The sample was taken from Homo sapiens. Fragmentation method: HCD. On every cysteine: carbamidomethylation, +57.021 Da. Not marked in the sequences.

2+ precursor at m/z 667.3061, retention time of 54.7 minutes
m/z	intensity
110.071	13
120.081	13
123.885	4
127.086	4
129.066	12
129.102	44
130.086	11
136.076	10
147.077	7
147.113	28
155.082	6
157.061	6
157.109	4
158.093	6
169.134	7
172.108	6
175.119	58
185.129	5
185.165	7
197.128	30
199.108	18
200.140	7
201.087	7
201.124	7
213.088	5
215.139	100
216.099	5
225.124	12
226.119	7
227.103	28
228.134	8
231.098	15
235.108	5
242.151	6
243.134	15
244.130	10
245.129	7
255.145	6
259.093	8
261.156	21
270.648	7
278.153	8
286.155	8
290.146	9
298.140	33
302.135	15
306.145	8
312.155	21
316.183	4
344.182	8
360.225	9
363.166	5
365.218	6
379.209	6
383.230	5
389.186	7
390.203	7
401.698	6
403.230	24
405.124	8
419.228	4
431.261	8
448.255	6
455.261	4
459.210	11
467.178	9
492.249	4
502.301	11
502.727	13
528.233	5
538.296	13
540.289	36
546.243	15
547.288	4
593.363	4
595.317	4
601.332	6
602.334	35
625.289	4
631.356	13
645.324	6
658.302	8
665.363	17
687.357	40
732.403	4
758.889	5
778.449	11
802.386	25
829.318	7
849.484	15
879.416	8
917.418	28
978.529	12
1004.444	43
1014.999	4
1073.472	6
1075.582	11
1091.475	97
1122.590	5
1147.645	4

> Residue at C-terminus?
Arginine, i.e. R.

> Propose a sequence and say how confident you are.
ELSSDDFHLDR
Conf.: almost certain, 99%

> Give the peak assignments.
{"175.119": "y1", "290.146": "y2", "403.230": "y3", "540.289": "y4", "687.357": "y5", "344.182": "y5²⁺", "802.386": "y6", "401.698": "y6²⁺", "917.418": "y7", "459.210": "y7²⁺", "1004.444": "y8", "502.727": "y8²⁺", "1091.475": "y9", "546.243": "y9²⁺", "243.134": "b2", "157.109": "y1-H2O", "158.093": "y1-NH3", "1073.472": "y9-H2O", "225.124": "b2-H2O", "312.155": "b3-H2O", "215.139": "a2", "658.302": "parent-H2O²⁺", "201.124": "LS internal", "405.124": "SSDD internal", "110.071": "imm. H", "120.081": "imm. F"}

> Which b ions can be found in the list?
b2.

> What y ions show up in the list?
y1, y2, y3, y4, y5, y6, y7, y8 and y9.